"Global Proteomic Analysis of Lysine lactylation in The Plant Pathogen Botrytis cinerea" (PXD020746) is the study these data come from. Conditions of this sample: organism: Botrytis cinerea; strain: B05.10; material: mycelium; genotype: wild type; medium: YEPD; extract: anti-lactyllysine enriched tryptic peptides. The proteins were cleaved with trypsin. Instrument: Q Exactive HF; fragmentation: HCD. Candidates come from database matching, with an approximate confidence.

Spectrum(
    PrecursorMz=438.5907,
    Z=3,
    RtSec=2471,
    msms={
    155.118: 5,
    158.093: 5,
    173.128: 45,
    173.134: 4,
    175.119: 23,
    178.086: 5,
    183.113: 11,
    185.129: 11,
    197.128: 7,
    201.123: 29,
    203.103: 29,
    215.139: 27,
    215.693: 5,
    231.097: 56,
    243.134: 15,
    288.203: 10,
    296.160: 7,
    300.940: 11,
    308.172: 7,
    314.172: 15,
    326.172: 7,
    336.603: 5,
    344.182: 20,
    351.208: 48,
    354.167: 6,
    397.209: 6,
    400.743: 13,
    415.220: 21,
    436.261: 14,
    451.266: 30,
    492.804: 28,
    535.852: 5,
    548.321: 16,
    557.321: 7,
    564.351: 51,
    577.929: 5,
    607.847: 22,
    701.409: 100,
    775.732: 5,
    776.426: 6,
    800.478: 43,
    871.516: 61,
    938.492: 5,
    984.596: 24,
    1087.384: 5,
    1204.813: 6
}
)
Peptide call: VTELAVHLYLR
Conf.: 0.95
Modified residues: none
Elemental formula: C61H100N16O16
Calculated mass: 1312.7503 Da
Error: -0.0 ppm
Bonds covered: 10 of 10
Precursor neutral mass: 1312.750 Da
Order not shown by the fragments: none
Fragment ions:
| m/z | ion |
|---|---|
| 175.119 | y_1 |
| 288.203 | y_2 |
| 451.266 | y_3 |
| 564.351 | y_4 |
| 701.409 | y_5 |
| 351.208 | y_5++ |
| 800.478 | y_6 |
| 400.743 | y_6++ |
| 871.516 | y_7 |
| 436.261 | y_7++ |
| 984.596 | y_8 |
| 492.804 | y_8++ |
| 557.321 | y_9++ |
| 607.847 | y_10++ |
| 201.123 | b_2 |
| 158.093 | y_1-NH3 |
| 548.321 | y_9-H2O++ |
| 183.113 | b_2-H2O |
| 173.128 | a_2 |
| 185.129 | internal LA |
| 203.103 | internal TE-CO |
| 215.139 | internal EL-CO |
| 231.097 | internal TE |
| 243.134 | internal EL |
| 296.160 | internal ELA-H2O |
| 308.172 | internal AVH |
| 314.172 | internal ELA |
| 326.172 | internal TEL-H2O |
| 344.182 | internal TEL |
| 415.220 | internal TELA |